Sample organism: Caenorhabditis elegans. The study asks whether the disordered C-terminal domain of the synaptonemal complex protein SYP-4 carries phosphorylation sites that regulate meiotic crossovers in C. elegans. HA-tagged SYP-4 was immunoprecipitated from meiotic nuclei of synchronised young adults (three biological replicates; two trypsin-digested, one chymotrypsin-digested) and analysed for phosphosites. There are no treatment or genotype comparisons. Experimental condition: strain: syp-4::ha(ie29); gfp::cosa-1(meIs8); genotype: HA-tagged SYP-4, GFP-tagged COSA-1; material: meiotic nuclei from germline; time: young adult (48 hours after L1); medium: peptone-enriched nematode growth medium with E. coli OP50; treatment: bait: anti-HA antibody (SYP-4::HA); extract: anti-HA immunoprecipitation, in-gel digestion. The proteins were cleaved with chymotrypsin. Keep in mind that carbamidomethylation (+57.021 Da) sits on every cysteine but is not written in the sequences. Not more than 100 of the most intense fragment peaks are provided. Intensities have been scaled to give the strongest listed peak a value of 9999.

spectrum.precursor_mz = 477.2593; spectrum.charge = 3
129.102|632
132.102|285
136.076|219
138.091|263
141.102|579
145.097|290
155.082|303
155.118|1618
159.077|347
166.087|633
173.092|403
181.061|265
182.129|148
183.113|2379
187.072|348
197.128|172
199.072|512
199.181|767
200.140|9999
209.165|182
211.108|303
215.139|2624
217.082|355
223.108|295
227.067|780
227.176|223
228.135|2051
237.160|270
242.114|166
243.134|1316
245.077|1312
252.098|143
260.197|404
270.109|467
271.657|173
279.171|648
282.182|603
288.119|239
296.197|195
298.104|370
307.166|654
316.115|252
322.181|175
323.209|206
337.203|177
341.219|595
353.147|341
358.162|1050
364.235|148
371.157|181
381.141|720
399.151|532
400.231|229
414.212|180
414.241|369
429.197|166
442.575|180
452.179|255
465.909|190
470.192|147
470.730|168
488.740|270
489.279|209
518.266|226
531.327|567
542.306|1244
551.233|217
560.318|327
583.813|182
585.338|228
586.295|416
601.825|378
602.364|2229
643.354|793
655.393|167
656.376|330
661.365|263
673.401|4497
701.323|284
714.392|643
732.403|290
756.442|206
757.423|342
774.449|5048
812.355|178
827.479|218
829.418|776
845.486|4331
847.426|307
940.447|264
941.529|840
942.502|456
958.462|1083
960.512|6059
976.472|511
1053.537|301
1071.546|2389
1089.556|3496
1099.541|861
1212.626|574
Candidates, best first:
#1 NLIEDATAARDKL | 0.99
Modifications: none
Monoisotopic mass: 1428.7573 Da
Precursor mass error: -0.8 ppm
Intensity explained: 70%
Fragment ions: 200.140 a2, 960.512 y9, 774.449 y7, 673.401 y6, 845.486 y8, 1089.556 y10, 215.139 internal-IE-CO, 1071.546 y10-H2O, 602.364 y5, 228.135 b2, 243.134 internal-IE, 245.077 internal-ED, 358.162 internal-IED, 227.067 internal-ED-H2O, 199.181 internal-LI-CO, 341.219 b3, 531.327 y4, 270.109 internal-DAT-H2O, 942.502 y9-H2O, 260.197 y2, 173.092 internal-AT, 601.825 y11++, 298.104 internal-EDA-H2O, 414.241 y8-H2O++, 217.082 internal-ED-CO, 187.072 internal-DA, 159.077 internal-DA-CO, 757.423 y7-NH3, 656.376 y6-NH3, 211.108 b2-NH3, 155.082 internal-AT-H2O, 145.097 internal-AT-CO, 132.102 y1, 316.115 internal-EDA, 288.119 internal-DAT, 400.231 internal-RDK, 585.338 y5-NH3, 227.176 internal-LI, 827.479 y8-H2O, 323.209 b3-H2O, 756.442 y7-H2O, 414.212 internal-AARD, 337.203 y6++, 655.393 y6-H2O, 429.197 internal-IEDA